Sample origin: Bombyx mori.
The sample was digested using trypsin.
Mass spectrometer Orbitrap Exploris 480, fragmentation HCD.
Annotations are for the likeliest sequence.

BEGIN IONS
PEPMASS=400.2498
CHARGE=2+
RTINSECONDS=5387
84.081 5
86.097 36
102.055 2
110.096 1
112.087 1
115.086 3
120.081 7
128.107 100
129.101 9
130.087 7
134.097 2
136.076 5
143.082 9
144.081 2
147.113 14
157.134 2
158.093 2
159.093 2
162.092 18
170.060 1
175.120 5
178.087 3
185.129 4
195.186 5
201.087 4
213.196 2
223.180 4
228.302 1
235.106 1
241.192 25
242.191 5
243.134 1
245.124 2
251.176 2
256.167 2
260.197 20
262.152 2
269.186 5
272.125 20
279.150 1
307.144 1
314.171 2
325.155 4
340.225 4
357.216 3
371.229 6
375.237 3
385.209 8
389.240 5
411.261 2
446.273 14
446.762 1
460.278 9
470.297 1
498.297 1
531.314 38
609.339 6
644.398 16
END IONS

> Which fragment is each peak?
y1 +K	147.11
y2 +L	260.20
y3 +E	389.24
y4 +A	460.28
y5 +A	531.31
y6 +L	644.40
b2 +[+42.0106]-LL	269.19
b3 +A	340.23
b4 +A	411.26
y1-H2O	129.10
y1-NH3	130.09
y3-H2O	371.23
b2-H2O	251.18
a1	128.11
a2	241.19
AA-CO internal	115.09
AA internal	143.08
LA-CO internal	157.13
LA internal	185.13
AE internal	201.09
EL internal	243.13
LAA internal	256.17
AAE internal	272.13
AEL internal	314.17
LAAE internal	385.21
imm. K-NH3	84.08
imm. L/I	86.10
imm. E	102.06

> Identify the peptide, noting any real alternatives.
[+42.0106]-LLAAELK
Match confidence: 0.90

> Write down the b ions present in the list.
b2, b3 and b4.